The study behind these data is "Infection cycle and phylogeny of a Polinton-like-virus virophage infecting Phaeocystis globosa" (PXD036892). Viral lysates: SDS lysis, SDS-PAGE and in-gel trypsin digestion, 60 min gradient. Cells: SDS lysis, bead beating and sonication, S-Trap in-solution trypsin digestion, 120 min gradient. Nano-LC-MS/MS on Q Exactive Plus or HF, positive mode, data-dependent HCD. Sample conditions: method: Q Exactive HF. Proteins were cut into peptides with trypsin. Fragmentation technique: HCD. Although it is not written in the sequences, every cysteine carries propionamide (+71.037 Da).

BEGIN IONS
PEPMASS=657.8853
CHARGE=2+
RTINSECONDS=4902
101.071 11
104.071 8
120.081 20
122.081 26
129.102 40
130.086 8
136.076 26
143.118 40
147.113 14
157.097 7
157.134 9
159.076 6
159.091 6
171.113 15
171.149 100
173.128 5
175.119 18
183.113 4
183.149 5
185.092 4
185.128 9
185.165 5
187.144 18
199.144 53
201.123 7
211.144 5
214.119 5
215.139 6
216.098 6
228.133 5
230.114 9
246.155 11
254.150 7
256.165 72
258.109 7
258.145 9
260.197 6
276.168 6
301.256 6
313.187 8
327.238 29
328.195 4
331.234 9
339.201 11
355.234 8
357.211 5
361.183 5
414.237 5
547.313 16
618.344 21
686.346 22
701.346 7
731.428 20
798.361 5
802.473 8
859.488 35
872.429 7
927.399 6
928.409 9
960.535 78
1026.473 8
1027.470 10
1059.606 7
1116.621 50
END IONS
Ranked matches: unidentified
Precursor neutral mass: 1313.756 Da